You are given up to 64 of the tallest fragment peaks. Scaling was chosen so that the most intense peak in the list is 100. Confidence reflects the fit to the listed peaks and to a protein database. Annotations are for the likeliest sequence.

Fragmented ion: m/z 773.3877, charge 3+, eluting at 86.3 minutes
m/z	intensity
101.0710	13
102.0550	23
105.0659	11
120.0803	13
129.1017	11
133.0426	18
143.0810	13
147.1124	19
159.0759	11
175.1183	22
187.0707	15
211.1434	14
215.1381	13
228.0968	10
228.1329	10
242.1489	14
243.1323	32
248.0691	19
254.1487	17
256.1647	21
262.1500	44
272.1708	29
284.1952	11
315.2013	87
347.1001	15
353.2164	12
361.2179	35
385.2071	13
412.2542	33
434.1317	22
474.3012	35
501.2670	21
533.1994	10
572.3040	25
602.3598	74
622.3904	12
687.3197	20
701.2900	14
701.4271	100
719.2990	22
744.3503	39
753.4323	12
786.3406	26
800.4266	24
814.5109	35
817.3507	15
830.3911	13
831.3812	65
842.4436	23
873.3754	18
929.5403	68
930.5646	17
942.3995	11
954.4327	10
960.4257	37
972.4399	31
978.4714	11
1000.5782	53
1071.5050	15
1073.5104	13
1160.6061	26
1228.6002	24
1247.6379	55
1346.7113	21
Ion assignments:
y1 +R: 175.12
y2 +S: 262.15
y3 +V: 361.22
y4 +I: 474.30
y5 +Q: 602.36
y6 +V: 701.43
y7 +I: 814.51
y8 +D: 929.54
y9 +A: 1000.58
y10 +C(cam): 1160.61
y11 +S: 1247.64
y12 +V: 1346.71
y15^2 +PGV: 800.43
b2 +AA: 143.08
b3 +L: 256.16
b4 +E: 385.21
b7 +SSC(cam): 719.30
b9 +PG: 873.38
b10 +V: 972.44
b11 +V: 1071.51
b7-18: 701.29
b10-18: 954.43
int(AD-28): 159.08
int(AD): 187.07
int(LE-28): 215.14
int(VQ): 228.13
int(QI): 242.15
int(LE): 243.13
int(SC(cam)): 248.07
int(PGV): 254.15
int(C(cam)AD): 347.10
int(PGVV): 353.22
int(SC(cam)AD): 434.13
imm(Q): 101.07
imm(E): 102.06
imm(C(cam)): 133.04
ID: AALESSC(cam)PGVVSC(cam)ADIVQIVSR
Match probability: 99%
Backbone bonds with an ion: 17 of 21
Source protein: Peroxidase (AXG93_2632s1070, A0A176VWY9)
Residues: 102-123
Organism: Marchantia polymorpha
Measured neutral mass: 2317.141 Da

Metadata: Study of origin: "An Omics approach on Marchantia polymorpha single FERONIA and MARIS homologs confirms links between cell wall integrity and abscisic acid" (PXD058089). The biological source of the sample is Marchantia polymorpha. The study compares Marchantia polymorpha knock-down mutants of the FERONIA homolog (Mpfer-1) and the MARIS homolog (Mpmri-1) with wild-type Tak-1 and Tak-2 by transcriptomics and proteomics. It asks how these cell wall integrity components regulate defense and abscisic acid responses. The sample: run type: fraction series; material: thallus with rhizoids; pooled conditions: Tak-1, Tak-2, Mpfer-1, Mpmri-1; extract: strong cation exchange fractionation; fraction: SCX fraction 5. The peptides result from digestion with trypsin. Precursors were fragmented using HCD; instrument: Q Exactive Plus.